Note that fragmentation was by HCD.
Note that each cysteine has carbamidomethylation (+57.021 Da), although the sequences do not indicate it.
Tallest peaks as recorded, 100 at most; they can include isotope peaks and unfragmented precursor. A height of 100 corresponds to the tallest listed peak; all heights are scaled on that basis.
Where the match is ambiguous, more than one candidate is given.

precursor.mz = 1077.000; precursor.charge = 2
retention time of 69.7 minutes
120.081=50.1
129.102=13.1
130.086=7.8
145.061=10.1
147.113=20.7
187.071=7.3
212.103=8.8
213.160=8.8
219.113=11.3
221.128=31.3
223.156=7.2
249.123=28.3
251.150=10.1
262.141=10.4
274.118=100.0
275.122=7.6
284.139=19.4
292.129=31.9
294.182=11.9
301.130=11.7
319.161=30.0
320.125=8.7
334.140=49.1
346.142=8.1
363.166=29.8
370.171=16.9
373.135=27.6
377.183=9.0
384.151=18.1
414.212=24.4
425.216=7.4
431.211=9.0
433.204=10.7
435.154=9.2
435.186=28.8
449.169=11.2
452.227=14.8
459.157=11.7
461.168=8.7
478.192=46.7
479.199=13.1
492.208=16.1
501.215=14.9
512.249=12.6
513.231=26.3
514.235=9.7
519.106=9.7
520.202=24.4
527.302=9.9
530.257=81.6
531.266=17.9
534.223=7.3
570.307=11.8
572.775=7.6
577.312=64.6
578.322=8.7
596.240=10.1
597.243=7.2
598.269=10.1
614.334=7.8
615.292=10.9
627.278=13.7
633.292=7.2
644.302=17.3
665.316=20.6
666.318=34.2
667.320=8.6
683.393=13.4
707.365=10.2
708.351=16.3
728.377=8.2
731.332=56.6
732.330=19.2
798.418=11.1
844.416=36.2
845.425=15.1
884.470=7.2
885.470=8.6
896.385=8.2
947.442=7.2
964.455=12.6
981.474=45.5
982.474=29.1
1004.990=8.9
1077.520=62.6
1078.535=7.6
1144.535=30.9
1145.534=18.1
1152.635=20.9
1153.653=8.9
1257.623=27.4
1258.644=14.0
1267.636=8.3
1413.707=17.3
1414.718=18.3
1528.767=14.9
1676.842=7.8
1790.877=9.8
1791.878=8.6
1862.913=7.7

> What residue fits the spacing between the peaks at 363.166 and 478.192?
The difference is 115.026, which corresponds to aspartate (D), residue mass 115.027.

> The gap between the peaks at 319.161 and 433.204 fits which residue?
Observed difference: 114.043. Matching residue: asparagine (N). Residue mass: 114.043.

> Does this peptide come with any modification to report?
Yes. Reportable: carbamylation on the N-terminus.

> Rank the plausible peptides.
[+43.0058]-TFADFDGVLYHISNPNGDK
ID confidence: 99%

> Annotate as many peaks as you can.
120.081 → imm(F)
129.102 → y1-H2O
130.086 → y1-NH3
145.061 → b1
147.113 → y1
187.071 → int. AD
212.103 → int. NP
213.160 → int. VL
219.113 → int. FA
223.156 → int. HI-CO
251.150 → int. HI
262.141 → y2
274.118 → b2-H2O
275.122 → b2-H2O 13C
292.129 → b2
301.130 → int. YH
319.161 → y3
320.125 → int. FDG
334.140 → int. FAD
363.166 → b3
384.151 → int. PNGD
414.212 → int. LYH
433.204 → y4
435.154 → int. DFDG
449.169 → int. ADFD
452.227 → int. HISN
478.192 → b4
479.199 → b4 13C
512.249 → y5-H2O
513.231 → y5-NH3
514.235 → y5-NH3 13C
527.302 → int. LYHI
530.257 → y5
572.775 → y10^2
627.278 → y6-NH3
644.302 → y6
707.365 → y13^2
731.332 → y7
732.330 → y7 13C
844.416 → y8
845.425 → y8 13C
896.385 → b8
964.455 → y9-NH3
981.474 → y9
982.474 → y9 13C
1004.990 → y18^2
1144.535 → y10
1145.534 → y10 13C
1257.623 → y11
1413.707 → y13
1414.718 → y13 13C